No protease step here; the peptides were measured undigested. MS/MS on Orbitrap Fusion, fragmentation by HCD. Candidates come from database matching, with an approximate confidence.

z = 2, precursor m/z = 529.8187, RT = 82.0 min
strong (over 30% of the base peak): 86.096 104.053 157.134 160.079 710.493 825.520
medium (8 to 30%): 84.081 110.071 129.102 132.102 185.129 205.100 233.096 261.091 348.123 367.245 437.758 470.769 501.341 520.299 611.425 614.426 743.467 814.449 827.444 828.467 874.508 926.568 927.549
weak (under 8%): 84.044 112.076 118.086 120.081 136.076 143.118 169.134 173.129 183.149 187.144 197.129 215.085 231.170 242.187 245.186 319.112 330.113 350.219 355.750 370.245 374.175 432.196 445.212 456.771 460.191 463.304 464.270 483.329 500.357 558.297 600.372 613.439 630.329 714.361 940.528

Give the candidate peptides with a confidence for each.
ALMEIKQLL
Estimated confidence: 99%

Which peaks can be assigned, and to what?
Imm-E-H2O 84.04
Imm-K-NH3 84.08
Imm-L/I 86.10
Imm-M 104.05
y1 132.10
a2 157.13
b2 185.13
int. IK 242.19
y2 245.19
int. ME 261.09
int. IKQ 370.25
int. LME 374.18
y7++ 437.76
b4 445.21
b8++ 464.27
y4-H2O 483.33
y4 501.34
b5 558.30
y5 614.43
y6 743.47
b7 814.45
y7 874.51
Another precursor seems to contribute: MTDPIRILV (2+), giving y1 118.09, y2 231.17, b2 233.10, b3 348.12, y4 500.36, y5 613.44, y6 710.49, b6 714.36, y7 825.52, b7 827.44, y8 926.57, b8 940.53